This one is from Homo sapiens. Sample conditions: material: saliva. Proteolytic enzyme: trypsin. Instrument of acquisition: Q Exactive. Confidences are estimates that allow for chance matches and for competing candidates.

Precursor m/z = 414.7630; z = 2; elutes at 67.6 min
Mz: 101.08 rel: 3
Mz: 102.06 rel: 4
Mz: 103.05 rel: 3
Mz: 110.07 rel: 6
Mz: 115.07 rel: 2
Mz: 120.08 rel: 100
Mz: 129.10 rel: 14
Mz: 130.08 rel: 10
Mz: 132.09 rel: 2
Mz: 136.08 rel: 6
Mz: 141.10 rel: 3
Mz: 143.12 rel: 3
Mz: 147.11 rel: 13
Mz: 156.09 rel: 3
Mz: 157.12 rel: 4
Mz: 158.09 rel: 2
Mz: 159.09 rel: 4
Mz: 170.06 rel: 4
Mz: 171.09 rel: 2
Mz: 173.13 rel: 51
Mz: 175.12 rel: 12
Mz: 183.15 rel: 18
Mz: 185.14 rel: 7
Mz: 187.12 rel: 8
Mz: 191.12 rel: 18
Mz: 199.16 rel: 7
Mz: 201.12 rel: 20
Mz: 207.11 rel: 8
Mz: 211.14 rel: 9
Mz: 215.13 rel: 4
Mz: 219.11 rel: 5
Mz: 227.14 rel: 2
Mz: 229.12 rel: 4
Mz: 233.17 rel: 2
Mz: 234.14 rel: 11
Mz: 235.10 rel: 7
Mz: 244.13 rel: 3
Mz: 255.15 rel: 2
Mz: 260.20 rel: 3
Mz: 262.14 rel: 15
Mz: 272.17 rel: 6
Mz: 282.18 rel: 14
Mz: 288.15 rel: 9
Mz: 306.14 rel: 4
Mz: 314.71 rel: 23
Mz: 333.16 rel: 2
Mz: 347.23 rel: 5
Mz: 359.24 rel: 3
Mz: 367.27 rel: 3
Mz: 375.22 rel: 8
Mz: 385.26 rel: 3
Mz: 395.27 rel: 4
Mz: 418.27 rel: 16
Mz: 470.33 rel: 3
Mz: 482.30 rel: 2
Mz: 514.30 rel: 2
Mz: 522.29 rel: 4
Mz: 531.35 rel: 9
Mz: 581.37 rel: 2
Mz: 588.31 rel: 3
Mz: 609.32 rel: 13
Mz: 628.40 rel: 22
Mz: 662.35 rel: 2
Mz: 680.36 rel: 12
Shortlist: {"SLPIALSK": "99%"}
Elemental formula: C38H69N9O11
Error: -0.2 ppm
Intensity explained: 33%
Backbone bonds with an ion: 6 of 7
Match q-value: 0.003
Protein's organism: Homo sapiens
Neutral mass: 827.511 Da
Peptide ends: one end was not made by the enzyme
Residues whose order the peaks leave open: S1-L2
Identified fragments: 147.11 (y1) | 173.13 (a2) | 201.12 (b2) | 234.14 (y2) | 282.18 (internal PIA) | 314.71 (y6++) | 347.23 (y3) | 395.27 (internal LPIA) | 418.27 (y4) | 482.30 (b5) | 531.35 (y5) | 628.40 (y6)